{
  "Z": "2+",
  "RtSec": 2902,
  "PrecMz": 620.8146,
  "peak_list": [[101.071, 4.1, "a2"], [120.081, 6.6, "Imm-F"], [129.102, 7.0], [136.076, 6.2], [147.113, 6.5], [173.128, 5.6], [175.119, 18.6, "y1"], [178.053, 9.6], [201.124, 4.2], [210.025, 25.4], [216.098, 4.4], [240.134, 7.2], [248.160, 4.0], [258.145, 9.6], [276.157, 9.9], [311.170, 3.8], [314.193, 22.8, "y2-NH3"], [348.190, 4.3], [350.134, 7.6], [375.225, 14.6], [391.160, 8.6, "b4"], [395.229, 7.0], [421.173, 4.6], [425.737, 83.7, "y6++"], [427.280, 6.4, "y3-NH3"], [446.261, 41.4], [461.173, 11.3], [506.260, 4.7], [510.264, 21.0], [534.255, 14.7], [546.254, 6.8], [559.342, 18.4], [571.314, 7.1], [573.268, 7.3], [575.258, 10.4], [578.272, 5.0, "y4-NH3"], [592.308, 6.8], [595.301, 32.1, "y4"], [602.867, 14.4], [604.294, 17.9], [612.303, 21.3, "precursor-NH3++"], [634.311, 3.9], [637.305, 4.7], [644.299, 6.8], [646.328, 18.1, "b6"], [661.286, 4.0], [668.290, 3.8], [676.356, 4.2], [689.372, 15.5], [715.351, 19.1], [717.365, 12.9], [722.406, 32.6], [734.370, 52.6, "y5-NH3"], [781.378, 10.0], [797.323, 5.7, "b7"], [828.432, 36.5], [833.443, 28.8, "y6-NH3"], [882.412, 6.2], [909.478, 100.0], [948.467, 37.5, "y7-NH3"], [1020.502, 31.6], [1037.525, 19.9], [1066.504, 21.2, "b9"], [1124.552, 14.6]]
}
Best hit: AGFDVRC[Trioxidation]IRR (confidence 40%); or something else (confidence 60%)
Neutral mass: 1239.615 Da

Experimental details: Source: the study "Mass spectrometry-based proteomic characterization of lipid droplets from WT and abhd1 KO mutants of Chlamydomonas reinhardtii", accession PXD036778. Organism of origin: Chlamydomonas reinhardtii. Digested with trypsin. These spectra were measured on Q Exactive HF.